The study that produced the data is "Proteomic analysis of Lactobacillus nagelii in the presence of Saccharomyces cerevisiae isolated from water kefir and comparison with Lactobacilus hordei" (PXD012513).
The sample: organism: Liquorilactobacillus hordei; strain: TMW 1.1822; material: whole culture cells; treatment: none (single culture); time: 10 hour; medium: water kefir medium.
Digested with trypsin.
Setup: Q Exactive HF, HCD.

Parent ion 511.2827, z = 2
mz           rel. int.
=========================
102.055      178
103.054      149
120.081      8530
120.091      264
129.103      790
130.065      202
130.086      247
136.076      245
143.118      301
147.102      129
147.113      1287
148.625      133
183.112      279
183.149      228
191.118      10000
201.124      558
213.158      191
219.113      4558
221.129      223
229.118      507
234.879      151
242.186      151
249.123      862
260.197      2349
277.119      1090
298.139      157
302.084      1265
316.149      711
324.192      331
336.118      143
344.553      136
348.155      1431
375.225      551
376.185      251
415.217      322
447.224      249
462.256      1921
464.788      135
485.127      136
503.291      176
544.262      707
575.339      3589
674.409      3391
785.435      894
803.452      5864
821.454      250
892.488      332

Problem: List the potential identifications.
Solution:
- AFEVLSDIK	near certain

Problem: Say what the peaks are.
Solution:
191.118	a2
120.081	immonium F
803.452	y7
219.113	b2
575.339	y5
674.409	y6
260.197	y2
462.256	y4
348.155	b3
147.113	y1
277.119	int(FE)
785.435	y7-H2O
249.123	int(FE-CO)
129.103	y1-H2O
316.149	int(LSD)
201.124	int(LS)
375.225	y3
229.118	int(EV)
415.217	int(VLSD)
183.112	int(LS-H2O)
376.185	int(FEV)
447.224	b4
130.086	y1-NH3
213.158	int(VL)
102.055	immonium E
298.139	int(LSD-H2O)
242.186	y2-H2O

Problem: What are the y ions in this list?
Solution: y1, y2, y3, y4, y5, y6 and y7.

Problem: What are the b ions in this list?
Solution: b2, b3 and b4.

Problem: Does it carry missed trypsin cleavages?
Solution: It has none.

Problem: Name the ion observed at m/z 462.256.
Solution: The identity of the m/z 462.256 peak is y4: the last 4 residues (SDIK), charge 1+.